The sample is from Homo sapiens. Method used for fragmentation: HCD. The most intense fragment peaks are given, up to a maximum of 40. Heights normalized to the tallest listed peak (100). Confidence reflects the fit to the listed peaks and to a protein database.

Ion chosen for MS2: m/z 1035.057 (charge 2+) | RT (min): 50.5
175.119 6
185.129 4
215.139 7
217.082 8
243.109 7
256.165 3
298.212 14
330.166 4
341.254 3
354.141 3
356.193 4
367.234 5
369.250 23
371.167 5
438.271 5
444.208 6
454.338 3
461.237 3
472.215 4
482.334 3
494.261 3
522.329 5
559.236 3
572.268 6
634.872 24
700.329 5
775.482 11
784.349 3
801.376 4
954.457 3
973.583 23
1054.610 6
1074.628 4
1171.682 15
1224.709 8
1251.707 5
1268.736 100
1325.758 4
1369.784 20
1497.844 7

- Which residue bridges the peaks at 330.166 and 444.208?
  Here the gap is 114.042, a match for asparagine (N) with its residue mass of 114.043.

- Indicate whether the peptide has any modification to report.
  None to report.

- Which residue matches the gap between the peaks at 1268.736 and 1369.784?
  Gap of 101.048 observed, consistent with residue mass 101.048 for threonine (T).

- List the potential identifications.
  #1 SEINQQTPPTPTPRPPLPV | 0.99

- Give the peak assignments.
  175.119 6 ?
185.129 4 ?
215.139 7 y_2+
217.082 8 b_2+
243.109 7 NQ internal
256.165 3 ?
298.212 14 ?
330.166 4 b_3+
341.254 3 ?
354.141 3 ?
356.193 4 INQ internal
367.234 5 ?
369.250 23 ?
371.167 5 NQQ internal
438.271 5 ?
444.208 6 b_4+
454.338 3 ?
461.237 3 ?
472.215 4 NQQT internal
482.334 3 ?
494.261 3 PPTPT internal
522.329 5 y_5+
559.236 3 ?
572.268 6 b_5+
634.872 24 y_12++
700.329 5 b_6+
775.482 11 y_7+
784.349 3 b_7-NH3+
801.376 4 b_7+
954.457 3 ?
973.583 23 y_9+
1054.610 6 ?
1074.628 4 y_10+
1171.682 15 y_11+
1224.709 8 ?
1251.707 5 y_12-NH3+
1268.736 100 y_12+
1325.758 4 ?
1369.784 20 y_13+
1497.844 7 y_14+

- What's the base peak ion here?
  The peak at m/z 1268.736 is y_12+: the last 12 residues (PPTPTPRPPLPV), charge 1+.

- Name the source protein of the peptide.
  Phosphatidylinositol 3,4,5-trisphosphate 5-phosphatase 1 (INPP5D, Q92835), residues 1127 to 1145.